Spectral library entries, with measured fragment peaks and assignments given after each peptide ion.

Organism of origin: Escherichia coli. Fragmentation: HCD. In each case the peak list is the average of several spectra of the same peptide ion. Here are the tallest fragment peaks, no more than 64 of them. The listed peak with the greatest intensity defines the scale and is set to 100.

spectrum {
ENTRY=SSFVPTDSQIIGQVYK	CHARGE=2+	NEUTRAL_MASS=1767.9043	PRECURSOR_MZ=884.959
    101.07[4] [imm(Q)]
    110.07[7]
    120.08[100] [imm(F)]
    129.10[9] [y1-H2O+]
    130.09[4] [y1-NH3+]
    136.08[9] [imm(Y)]
    147.11[9] [y1+]
    157.06[4] [b2-H2O+]
    171.11[7] [int IG]
    175.07[5] [b2+]
    175.12[9]
    183.15[4]
    185.16[3]
    186.09[4] [int GQ]
    197.13[2] [int VP]
    199.11[5] [int PT]
    201.12[3]
    211.14[3]
    215.14[2]
    216.10[4] [int SQ]
    219.15[10]
    228.13[2] [int QV]
    230.11[5]
    235.11[2] [int SF]
    242.15[3] [int QI]
    277.12[2]
    285.16[4] [int GQV]
    296.12[3] [int PTD-H2O]
    299.17[4] [int IGQ]
    304.13[75] [b3-H2O+]
    310.18[11] [y2+]
    314.14[9] [int PTD]
    322.14[32] [b3+]
    329.18[5] [int SQI]
    331.13[3] [int DSQ]
    393.21[6] [a4+]
    401.17[5] [int PTDS]
    409.25[5] [y3+]
    418.19[4]
    421.21[5] [b4+]
    432.17[2] [int TDSQ]
    444.21[3] [int DSQI]
    501.23[3]
    511.21[6]
    529.23[17] [int PTDSQ]
    537.30[3] [y4+]
    545.26[2]
    594.33[19] [y5+]
    614.32[5]
    624.30[3]
    625.29[2]
    642.31[17] [int PTDSQI]
    699.34[3]
    707.41[13] [y6+]
    755.39[6]
    812.42[4]
    820.50[6] [y7+]
    829.44[3]
    940.48[5]
    1035.59[6] [y9+]
    1150.61[5] [y10+]
    1251.66[5] [y11+]
    1331.69[3] [y12-NH3+]
    1348.71[37] [y12+]
}
Confidence: near certain